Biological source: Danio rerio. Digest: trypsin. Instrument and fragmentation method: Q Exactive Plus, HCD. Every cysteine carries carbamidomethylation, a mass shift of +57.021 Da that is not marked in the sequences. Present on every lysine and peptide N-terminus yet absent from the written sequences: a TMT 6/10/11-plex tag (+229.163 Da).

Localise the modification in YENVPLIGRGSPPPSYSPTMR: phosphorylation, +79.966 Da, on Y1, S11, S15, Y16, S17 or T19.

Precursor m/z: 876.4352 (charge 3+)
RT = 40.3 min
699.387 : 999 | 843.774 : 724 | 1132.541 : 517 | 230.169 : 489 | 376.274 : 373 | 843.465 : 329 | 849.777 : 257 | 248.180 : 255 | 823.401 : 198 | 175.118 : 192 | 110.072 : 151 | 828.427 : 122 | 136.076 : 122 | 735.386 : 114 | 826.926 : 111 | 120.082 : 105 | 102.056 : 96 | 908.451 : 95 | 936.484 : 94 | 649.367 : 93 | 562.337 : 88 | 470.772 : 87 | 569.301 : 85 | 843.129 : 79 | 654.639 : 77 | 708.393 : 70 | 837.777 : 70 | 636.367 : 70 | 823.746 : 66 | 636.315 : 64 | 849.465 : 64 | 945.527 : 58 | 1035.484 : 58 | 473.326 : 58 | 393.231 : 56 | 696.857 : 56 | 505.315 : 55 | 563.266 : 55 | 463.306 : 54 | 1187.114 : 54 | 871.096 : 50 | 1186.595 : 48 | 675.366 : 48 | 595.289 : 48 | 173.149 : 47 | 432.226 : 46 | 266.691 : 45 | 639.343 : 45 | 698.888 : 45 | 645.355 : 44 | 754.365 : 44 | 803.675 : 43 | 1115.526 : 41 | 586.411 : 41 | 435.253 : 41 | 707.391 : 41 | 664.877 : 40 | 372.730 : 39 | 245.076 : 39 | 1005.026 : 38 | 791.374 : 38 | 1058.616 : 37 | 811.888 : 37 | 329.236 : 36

S11 bears the modification, and the peptide is YENVPLIGRGS(+79.97)PPPSYSPTMR. Supporting ion data: y9 at 1035.484 and y10 at 1132.541. Fit: S11, not S15. For y9 at 1035.484 and y10 at 1132.541, S11 gives a match and placement on Y16 gives none. y9 at 1035.484 and y10 at 1132.541: consistent with S11, not with S17.

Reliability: high, 99%
Annotated peaks: 102.056: immonium E | 136.076: immonium Y | 175.118: y1 | 230.169: intact tag | 393.231: b1 | 636.315: b3 | 636.367: b9^2+ | 664.877: b10^2+ | 699.387: b11-H3PO4^2+ | 707.391: a4 | 735.386: b4 | 843.774: prec-H3PO4^3+ | 945.527: b6 | 1035.484: y9 | 1058.616: b7 | 1115.526: y10-NH3 | 1132.541: y10